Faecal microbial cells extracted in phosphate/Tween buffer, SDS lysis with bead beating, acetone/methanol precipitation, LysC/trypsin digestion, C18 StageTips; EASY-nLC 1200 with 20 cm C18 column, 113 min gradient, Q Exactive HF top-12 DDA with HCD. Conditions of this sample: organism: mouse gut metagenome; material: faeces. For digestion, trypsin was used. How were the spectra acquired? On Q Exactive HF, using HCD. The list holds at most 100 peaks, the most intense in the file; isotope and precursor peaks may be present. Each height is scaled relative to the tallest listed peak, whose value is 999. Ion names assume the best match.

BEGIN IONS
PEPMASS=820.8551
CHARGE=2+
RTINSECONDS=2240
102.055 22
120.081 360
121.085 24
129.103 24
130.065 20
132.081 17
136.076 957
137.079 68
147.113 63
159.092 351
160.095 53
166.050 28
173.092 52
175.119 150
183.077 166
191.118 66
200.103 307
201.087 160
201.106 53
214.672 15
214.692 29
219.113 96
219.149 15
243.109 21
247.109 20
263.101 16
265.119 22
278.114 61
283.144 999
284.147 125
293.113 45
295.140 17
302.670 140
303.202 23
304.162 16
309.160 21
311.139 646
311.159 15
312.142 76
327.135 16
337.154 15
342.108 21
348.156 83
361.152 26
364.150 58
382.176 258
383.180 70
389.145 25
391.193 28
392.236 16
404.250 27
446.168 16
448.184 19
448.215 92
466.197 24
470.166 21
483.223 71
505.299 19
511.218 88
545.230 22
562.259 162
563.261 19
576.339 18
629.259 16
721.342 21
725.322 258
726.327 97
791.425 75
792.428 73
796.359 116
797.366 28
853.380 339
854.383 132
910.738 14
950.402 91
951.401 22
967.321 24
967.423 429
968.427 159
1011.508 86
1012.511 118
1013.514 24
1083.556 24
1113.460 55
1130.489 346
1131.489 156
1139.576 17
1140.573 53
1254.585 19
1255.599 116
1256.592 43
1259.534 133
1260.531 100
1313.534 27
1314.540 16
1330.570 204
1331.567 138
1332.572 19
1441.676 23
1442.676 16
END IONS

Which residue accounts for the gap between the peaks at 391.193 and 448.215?
The difference is 57.022, which corresponds to glycine (G), residue mass 57.021.

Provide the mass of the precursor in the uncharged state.
Using (m/z − 1.00728) × 2, the mass is 1639.696 Da.

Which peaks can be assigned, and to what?
ion	m/z
a2	283.144
Y immonium	136.076
b2	311.139
y9	967.423
F immonium	120.081
y10	1130.489
y8	853.380
y6	725.322
b3	382.176
y12	1330.570
int AE-H2O	183.077
y5	562.259
int AE	201.087
y9 iso1	968.427
y10 iso1	1131.489
y1	175.119
y12 iso1	1331.567
y11	1259.534
y8 iso1	854.383
a2 iso1	284.147
y7	796.359
y11 iso1	1260.531
y6 iso1	726.327
int FA	219.113
y4	448.215
y9-NH3	950.402
b4	511.218
int FAE	348.156
b2 iso1	312.142
a4	483.223
b3 iso1	383.180
Y immonium iso1	137.079
int FA-CO	191.118
int YN	278.114
int AEY	364.150
y10-NH3	1113.460
int AE-CO	173.092
int EY	293.113
y7 iso1	797.366
y3	391.193
y12-NH3	1313.534
F immonium iso1	121.085
y5-NH3	545.230
int EY-CO	265.119
y9-NH3 iso1	951.401
E immonium	102.055
int NGA	243.109
y5 iso1	563.261
y12 iso2	1332.572
y2	304.162
y12-NH3 iso1	1314.540

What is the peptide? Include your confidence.
YFAEYNGAYNGSER
Certainty: 99%

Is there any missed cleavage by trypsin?
No missed sites.

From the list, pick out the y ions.
y1, y2, y3, y4, y5, y6, y7, y8, y9, y10, y11 and y12.

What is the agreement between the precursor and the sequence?
The theoretical m/z is 820.8524, which gives an error of +3.3 ppm.